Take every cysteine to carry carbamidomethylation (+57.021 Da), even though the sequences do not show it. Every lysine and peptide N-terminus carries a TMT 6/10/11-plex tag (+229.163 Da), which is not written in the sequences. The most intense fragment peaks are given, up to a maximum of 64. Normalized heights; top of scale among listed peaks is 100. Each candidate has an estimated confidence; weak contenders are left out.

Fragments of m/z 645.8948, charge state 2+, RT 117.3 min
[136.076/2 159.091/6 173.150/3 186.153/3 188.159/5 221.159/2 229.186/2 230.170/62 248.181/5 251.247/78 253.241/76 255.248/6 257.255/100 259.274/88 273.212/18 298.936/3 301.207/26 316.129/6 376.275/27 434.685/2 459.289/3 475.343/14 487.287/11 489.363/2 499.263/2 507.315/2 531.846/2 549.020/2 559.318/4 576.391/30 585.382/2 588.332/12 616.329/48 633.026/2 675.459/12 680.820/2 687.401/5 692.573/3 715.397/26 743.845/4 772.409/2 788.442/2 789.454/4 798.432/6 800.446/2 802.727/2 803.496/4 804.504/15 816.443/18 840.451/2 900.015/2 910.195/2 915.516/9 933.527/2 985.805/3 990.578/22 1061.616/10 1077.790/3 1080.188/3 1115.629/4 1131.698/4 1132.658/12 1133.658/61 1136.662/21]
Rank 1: AWEVTVK - almost certain, 99%
Explained intensity: 40%; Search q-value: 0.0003; Residues the ladder does not order: none
Assigned peaks:
- y1, 376.28
- y2, 475.34
- y3, 576.39
- y4, 675.46
- y5, 804.50
- y6, 990.58
- b1, 301.21
- b2, 487.29
- b3, 616.33
- b4, 715.40
- b5, 816.44
- b6, 915.52
- b5-H2O, 798.43
- a1, 273.21
- a2, 459.29
- a3, 588.33
- a4, 687.40
- Imm-W, 159.09
- cleaved tag, 230.17

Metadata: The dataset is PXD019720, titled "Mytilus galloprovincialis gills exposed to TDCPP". Material from Mytilus galloprovincialis was analysed. Sample details: run type: fraction series; material: gills; mixed conditions: control, solvent control (acetone) and TDCPP 10 µg/L at 7 and 28 days; extract: high pH reversed-phase peptide fraction; fraction: fraction 6. Protease: trypsin. Mass spectrometer: LTQ Orbitrap Elite.